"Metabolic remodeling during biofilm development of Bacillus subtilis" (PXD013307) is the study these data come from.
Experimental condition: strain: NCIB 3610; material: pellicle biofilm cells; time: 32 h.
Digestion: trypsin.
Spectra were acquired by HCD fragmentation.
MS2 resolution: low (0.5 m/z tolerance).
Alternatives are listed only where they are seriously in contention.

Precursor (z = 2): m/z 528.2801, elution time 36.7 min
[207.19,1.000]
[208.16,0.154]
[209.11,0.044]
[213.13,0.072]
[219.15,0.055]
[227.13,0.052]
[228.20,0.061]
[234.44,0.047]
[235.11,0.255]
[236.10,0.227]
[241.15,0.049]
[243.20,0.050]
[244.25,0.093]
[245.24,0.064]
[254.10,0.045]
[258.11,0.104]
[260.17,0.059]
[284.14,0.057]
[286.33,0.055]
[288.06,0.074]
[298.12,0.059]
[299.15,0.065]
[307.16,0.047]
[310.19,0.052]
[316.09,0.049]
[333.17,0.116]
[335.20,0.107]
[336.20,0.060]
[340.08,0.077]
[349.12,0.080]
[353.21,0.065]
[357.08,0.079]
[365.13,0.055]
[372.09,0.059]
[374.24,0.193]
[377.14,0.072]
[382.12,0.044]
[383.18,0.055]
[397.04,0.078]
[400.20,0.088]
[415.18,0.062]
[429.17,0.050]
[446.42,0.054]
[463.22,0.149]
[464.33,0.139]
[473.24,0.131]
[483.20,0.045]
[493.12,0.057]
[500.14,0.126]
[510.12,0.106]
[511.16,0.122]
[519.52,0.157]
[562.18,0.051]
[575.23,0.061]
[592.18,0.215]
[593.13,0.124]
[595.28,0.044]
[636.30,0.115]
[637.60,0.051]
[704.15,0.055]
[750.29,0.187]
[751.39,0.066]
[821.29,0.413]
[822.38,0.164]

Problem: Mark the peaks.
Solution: 207.19 a2; 235.11 b2; 243.20 y2-NH3; 260.17 y2; 288.06 b3-H2O; 374.24 y3; 473.24 y4; 519.52 precursor-H2O(2+); 636.30 y5; 750.29 y6; 751.39 y6 13C; 821.29 y7; 822.38 y7 13C

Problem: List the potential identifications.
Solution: SFANYVNIK
Conf.: very strong
Lower-ranked matches: none found

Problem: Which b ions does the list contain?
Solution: b2.

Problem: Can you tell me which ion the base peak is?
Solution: Peak at m/z 207.19, assigned a2: the first 2 residues (SF), charge 1+, minus CO.

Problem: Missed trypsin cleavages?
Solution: The peptide contains none.